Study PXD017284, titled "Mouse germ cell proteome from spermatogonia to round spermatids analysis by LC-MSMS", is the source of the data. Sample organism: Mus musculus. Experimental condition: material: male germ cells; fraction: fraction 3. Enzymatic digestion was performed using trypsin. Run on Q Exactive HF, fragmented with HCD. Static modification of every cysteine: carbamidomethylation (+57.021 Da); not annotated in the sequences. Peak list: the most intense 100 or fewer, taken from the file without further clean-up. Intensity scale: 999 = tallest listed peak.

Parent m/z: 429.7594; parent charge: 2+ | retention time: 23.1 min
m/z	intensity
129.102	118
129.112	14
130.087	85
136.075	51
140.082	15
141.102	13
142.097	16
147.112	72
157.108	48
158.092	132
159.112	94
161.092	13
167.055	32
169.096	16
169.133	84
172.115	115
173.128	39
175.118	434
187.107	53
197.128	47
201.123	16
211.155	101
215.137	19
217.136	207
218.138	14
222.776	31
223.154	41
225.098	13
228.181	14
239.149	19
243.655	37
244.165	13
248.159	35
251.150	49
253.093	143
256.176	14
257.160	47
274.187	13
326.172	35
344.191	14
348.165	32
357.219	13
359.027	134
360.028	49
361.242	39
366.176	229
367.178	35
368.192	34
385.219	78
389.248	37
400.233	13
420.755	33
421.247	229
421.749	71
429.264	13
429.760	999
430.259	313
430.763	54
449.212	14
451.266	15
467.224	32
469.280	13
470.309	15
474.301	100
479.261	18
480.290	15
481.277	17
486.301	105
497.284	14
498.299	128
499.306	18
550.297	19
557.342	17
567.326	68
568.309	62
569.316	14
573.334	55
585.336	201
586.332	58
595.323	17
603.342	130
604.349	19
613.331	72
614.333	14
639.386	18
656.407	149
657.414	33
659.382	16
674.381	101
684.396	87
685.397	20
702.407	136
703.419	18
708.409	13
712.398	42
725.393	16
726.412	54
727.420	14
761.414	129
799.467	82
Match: RVELSVR
P(correct): 99%
Mods: none
Bond coverage: 6 of 6
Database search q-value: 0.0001
Organism: Mus musculus
Explained peaks:
129.112: a1
157.108: y1-H2O
158.092: y1-NH3
175.118: y1
228.181: a2
239.149: b2-NH3
256.176: b2
257.160: y2-NH3
274.187: y2
344.191: y3-NH3
357.219: a3
368.192: b3-NH3
385.219: b3
420.755: parent-H2O++
421.247: parent-NH3++
421.749: parent-NH3++ 13C
429.760: parent++
430.259: parent++ 13C
430.763: parent++ 13C2
470.309: a4
474.301: y4
480.290: b4-H2O
481.277: b4-NH3
498.299: b4
499.306: b4 13C
557.342: a5
567.326: b5-H2O
568.309: b5-NH3
569.316: b5-NH3 13C
585.336: b5
603.342: y5
604.349: y5 13C
656.407: a6
657.414: a6 13C
684.396: b6
685.397: b6 13C
702.407: y6